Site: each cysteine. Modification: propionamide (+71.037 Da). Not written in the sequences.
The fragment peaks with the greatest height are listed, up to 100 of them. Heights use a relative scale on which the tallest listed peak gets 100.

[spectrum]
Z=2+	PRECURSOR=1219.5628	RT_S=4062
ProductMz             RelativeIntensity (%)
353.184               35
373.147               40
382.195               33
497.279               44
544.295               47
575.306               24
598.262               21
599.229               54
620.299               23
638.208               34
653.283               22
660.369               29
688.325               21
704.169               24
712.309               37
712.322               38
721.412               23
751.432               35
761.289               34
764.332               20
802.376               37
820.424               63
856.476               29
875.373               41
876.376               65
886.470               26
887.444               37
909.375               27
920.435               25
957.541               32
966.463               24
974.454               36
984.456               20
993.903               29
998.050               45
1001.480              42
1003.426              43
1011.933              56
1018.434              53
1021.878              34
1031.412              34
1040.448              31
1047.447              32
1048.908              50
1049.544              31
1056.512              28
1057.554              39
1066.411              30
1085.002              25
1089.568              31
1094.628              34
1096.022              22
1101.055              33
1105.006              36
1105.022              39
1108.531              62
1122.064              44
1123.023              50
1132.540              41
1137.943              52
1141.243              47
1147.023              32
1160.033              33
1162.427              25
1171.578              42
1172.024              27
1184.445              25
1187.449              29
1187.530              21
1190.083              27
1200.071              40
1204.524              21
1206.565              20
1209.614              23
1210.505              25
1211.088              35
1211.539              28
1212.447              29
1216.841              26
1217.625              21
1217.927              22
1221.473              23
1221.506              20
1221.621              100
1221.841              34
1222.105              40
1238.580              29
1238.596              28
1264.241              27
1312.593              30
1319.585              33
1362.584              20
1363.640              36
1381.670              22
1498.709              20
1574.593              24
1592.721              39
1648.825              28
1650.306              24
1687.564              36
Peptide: TEGCHIYLSEDALDCEIVSAK
Match probability: 90%
Mods: only the fixed ones
Molecular formula: C103H164N26O38S2
Theoretical neutral mass: 2437.1141 Da
Mass error: -1.3 ppm
Share of listed intensity explained: 8%
Bonds covered: 6 of 20
Source protein: Adenylyl cyclase-associated protein 2 (CAP2, P40123)
Labelled peaks: b5 599.229, b6 712.309, y7 820.424, b7 875.373, y20-H2O^2 1160.033, b10 1204.524, y12 1363.640

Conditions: This sample is of Homo sapiens origin. Conditions of this sample: material: cerebral cortex; clinical group: chronic traumatic encephalopathy; extract: sarkosyl-insoluble fraction. Digested with trypsin. Measurements were performed with timsTOF Pro as the instrument.